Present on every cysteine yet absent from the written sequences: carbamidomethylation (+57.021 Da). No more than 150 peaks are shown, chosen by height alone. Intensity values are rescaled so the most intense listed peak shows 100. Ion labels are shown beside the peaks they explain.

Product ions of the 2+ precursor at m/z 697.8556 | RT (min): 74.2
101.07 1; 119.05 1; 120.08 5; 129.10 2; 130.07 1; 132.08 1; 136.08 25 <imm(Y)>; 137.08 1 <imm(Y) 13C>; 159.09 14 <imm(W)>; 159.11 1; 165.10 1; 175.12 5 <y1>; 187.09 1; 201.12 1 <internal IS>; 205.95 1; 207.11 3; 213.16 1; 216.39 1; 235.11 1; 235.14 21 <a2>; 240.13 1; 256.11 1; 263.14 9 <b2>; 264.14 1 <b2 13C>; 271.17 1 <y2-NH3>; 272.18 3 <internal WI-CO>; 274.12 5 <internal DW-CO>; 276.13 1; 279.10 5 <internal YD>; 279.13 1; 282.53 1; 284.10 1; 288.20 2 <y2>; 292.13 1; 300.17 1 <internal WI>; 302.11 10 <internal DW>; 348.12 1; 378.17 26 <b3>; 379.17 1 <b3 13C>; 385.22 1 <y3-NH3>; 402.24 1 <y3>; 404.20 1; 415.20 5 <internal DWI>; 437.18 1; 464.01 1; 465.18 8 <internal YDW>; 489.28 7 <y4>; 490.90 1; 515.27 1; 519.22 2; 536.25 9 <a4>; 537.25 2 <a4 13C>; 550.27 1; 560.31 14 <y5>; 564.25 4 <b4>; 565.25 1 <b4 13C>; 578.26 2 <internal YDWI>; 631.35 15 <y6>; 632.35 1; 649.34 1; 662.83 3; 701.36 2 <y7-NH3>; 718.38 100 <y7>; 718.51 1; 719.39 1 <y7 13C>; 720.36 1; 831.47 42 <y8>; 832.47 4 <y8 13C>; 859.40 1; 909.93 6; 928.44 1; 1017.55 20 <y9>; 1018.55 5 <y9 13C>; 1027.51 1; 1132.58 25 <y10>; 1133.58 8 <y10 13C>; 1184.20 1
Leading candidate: VYDWISAASNIR (confidence 99%)
Error: -1.7 ppm
Intensity explained: 90%
Bond coverage: 10 of 11
From protein: Glycerol-3-phosphate dehydrogenase (Gpo3, Q8MR87)
Residues: 174-185
Organism: Drosophila melanogaster
Precursor neutral mass: 1393.697 Da
Order not shown by the fragments: V1-Y2

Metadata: Sample source (organism): Drosophila melanogaster. Experimental condition: strain: w1118; material: sperm from seminal vesicles; time: 7 days old; medium: cornmeal medium. The digesting enzyme was trypsin. These spectra were measured on Q Exactive.